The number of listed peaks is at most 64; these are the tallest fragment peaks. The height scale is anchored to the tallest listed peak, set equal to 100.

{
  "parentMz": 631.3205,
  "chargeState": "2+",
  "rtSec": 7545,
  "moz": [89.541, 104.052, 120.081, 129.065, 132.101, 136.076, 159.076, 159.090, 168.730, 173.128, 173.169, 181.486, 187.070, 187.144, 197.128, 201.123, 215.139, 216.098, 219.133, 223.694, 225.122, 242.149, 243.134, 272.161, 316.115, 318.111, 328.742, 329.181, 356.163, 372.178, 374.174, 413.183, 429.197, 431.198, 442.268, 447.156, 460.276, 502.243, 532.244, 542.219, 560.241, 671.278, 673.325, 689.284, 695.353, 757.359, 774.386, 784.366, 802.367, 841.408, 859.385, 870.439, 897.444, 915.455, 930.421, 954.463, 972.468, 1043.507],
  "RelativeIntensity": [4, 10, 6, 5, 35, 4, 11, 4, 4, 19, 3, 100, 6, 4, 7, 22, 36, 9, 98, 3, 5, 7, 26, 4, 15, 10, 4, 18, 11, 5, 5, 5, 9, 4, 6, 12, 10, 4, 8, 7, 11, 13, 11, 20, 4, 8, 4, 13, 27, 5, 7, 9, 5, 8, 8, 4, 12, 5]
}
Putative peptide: ELMGEEILGASL (confidence 99%)
PTMs: none | Calculated mass: 1260.6272 Da | Precursor error: -0.6 ppm | Protein: Leucine--tRNA ligase, cytoplasmic (LARS1, Q9P2J5) | Organism: Homo sapiens | Measured neutral mass: 1260.626 Da | Specificity: one end was not made by the enzyme
Assigned peaks: 132.10 is y1; 219.13 is y2; 460.28 is y5; 243.13 is b2; 374.17 is b3; 431.20 is b4; 560.24 is b5; 689.28 is b6; 802.37 is b7; 915.46 is b8; 972.47 is b9; 1043.51 is b10; 201.12 is y2-H2O; 272.16 is y3-H2O; 329.18 is y4-H2O; 442.27 is y5-H2O; 225.12 is b2-H2O; 356.16 is b3-H2O; 413.18 is b4-H2O; 542.22 is b5-H2O; 671.28 is b6-H2O; 784.37 is b7-H2O; 897.44 is b8-H2O; 954.46 is b9-H2O; 215.14 is a2; 532.24 is a5; 129.07 is int(GA); 159.08 is int(AS); 187.07 is int(GE); 216.10 is int(GAS); 242.15 is int(LGA); 316.12 is int(GEE); 318.11 is int(MGE); 372.18 is int(EEI); 429.20 is int(GEEI); 447.16 is int(MGEE); 104.05 is M immonium

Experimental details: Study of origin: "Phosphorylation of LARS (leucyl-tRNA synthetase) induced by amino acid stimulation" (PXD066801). Material from Homo sapiens was analysed. The sample: strain: HEK293T; material: cells; genotype: overexpression of FLAG-tagged LARS; extract: anti-FLAG affinity purification, in-gel digest of LARS band. Proteins were subjected to digestion with trypsin. Measured on Orbitrap Eclipse.